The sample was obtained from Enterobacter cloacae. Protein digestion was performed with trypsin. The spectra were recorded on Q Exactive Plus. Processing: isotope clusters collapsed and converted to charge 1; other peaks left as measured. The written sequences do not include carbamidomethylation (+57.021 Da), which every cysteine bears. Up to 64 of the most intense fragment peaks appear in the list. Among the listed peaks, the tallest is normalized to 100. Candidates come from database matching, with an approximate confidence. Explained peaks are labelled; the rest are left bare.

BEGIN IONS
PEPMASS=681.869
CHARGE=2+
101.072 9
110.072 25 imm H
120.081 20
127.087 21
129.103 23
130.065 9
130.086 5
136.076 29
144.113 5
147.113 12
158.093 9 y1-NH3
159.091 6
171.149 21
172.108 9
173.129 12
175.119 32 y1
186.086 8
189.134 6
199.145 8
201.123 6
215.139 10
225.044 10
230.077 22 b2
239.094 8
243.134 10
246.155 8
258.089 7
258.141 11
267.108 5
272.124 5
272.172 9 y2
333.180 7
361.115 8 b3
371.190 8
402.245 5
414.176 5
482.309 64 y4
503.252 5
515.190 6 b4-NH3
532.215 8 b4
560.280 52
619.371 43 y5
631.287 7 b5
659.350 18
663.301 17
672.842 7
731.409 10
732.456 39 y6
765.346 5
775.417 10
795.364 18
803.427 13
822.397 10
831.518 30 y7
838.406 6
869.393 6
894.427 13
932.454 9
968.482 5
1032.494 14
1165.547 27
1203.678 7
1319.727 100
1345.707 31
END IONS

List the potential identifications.
1. DNMK(carb)VLHPLPR (90%)

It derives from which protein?
Aspartate carbamoyltransferase (pyrB, A0ABD0C1G1), residues 259 to 269 (shared; other genes: 1).

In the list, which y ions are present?
y1, y2, y4, y5, y6 and y7.

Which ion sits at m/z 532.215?
m/z 532.215 is assigned as b4, that is, the first 4 residues (DNMK), charge 1+.

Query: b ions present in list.
b2, b3, b4 and b5.